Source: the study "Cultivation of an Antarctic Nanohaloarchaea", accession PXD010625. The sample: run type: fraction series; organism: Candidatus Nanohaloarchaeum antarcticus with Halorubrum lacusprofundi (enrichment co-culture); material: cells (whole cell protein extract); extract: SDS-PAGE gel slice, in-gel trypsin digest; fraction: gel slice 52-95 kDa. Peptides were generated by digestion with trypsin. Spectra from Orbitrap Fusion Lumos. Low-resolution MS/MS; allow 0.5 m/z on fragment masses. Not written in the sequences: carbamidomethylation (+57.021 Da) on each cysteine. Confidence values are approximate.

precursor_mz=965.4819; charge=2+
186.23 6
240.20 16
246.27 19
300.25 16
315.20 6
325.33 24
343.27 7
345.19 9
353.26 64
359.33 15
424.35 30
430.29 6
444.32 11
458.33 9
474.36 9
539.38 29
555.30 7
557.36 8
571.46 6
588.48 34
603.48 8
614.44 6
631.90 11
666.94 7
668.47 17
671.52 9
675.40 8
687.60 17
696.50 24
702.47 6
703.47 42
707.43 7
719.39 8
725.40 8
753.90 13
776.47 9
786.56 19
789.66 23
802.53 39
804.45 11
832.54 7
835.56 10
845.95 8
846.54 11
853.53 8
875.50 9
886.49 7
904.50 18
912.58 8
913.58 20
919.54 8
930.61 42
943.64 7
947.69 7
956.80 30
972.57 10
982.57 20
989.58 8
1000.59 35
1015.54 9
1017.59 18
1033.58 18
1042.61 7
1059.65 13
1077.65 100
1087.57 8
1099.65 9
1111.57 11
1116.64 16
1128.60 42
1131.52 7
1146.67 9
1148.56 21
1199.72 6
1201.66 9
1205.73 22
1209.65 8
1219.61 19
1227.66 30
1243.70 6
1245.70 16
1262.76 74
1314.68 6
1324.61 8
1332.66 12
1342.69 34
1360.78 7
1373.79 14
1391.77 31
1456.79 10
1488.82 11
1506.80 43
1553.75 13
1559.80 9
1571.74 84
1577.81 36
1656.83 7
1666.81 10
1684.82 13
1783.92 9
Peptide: (pyro)-QQIADEGKFQVDNDLVK
ID confidence: 99%
Elemental formula: C84H132N22O30 | Theoretical neutral mass: 1928.9480 Da | Intensity explained: 77% | Order not fixed by the main ion series: Q1-Q2
Marked peaks: b2 240.20 | y2 246.27 | a3 325.33 | b3 353.26 | y3 359.33 | b4 424.35 | y4 474.36 | b5 or y9++ 539.38 | y5-NH3 571.46 | y5 588.48 | y10++ 603.48 | b11++ 614.44 | y11++ 631.90 | b6 668.47 | y12-H2O++ 687.60 | y12++ 696.50 | y6 703.47 | b7-H2O 707.43 | b7 725.40 | y13++ 753.90 | b14++ 786.56 | y14++ 789.66 | y7 802.53 | b8-H2O 835.56 | y15++ 845.95 | b8 853.53 | y8-H2O 912.58 | y8-NH3 913.58 | y8 930.61 | prec-H2O++ 956.80 | a9 972.57 | b9-H2O 982.57 | b9 1000.59 | y9-H2O 1059.65 | y9 1077.65 | b10-NH3 1111.57 | b10 1128.60 | a11 1199.72 | y10 1205.73 | b11-H2O 1209.65 | b11 1227.66 | y11-NH3 1245.70 | y11 1262.76 | a12 1314.68 | b12-H2O 1324.61 | b12 1342.69 | y12-H2O 1373.79 | y12 1391.77 | b13 1456.79 | y13-H2O 1488.82 | y13 1506.80 | b14-H2O 1553.75 | y14-H2O 1559.80 | b14 1571.74 | y14 1577.81 | a15 1656.83 | b15-H2O 1666.81 | b15 1684.82 | b16 1783.92